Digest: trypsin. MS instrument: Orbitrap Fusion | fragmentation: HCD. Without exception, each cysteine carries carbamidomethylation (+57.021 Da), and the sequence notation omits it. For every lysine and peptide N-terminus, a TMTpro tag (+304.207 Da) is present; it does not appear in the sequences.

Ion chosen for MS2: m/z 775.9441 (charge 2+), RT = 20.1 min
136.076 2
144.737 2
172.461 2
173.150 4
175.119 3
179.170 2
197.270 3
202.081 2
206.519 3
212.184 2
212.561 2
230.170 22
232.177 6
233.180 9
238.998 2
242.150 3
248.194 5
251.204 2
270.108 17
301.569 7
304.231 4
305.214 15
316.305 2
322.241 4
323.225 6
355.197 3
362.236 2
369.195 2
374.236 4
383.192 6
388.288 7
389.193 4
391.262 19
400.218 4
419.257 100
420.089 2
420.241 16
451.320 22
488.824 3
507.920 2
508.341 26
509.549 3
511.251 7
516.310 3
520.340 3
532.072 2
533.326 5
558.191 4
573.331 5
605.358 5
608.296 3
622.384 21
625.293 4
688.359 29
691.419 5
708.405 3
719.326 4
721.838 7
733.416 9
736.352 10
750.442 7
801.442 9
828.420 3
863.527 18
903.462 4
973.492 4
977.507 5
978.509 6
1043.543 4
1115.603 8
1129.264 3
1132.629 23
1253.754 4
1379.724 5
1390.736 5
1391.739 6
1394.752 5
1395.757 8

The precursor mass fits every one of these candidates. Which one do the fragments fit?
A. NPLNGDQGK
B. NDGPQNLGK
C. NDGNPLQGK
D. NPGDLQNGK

D, sequence NPGDLQNGK.

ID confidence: very high
Annotated peaks: 419.257 b1, 688.359 b4, 508.341 y2, 1132.629 y8, 451.320 y1, 622.384 y3, 391.262 a1, 863.527 y5, 270.108 internal-PGD, 305.214 cleaved tag, 733.416 y4-NH3, 801.442 b5, 1115.603 y8-NH3, 750.442 y4, 511.251 internal-PGDLQ, 383.192 internal-PGDL, 573.331 b3, 605.358 y3-NH3, 625.293 internal-PGDLQN, 1043.543 b7, 516.310 b2, 242.150 internal-LQ